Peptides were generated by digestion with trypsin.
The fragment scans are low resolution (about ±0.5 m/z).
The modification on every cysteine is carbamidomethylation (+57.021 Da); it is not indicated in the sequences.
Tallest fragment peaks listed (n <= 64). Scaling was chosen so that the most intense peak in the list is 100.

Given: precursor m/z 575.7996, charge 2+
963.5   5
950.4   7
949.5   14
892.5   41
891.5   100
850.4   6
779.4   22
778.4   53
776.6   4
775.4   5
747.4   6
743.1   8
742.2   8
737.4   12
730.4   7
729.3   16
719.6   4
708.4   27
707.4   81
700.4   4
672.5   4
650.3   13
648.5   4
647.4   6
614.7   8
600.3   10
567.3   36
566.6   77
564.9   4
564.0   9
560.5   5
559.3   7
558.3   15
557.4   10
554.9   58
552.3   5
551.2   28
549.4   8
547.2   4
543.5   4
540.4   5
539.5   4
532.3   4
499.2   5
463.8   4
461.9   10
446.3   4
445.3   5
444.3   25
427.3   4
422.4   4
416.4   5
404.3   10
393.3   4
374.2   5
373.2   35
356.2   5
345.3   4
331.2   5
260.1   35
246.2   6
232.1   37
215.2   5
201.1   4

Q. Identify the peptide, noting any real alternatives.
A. {"CVLAGVFGAEK": "very strong, 99%"}

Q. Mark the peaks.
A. [(404.3, "y4"), (551.2, "y5"), (650.3, "y6"), (707.4, "y7"), (778.4, "y8"), (891.5, "y9"), (260.1, "b2"), (373.2, "b3"), (444.3, "b4"), (600.3, "b6"), (747.4, "b7"), (729.3, "b7-18"), (232.1, "a2"), (566.6, "prec-18^2"), (374.2, "b3 iso1"), (445.3, "b4 iso1"), (552.3, "y5 iso1"), (708.4, "y7 iso1"), (730.4, "b7-18 iso1"), (779.4, "y8 iso1"), (892.5, "y9 iso1")]

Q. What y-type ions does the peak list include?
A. y4, y5, y6, y7, y8 and y9.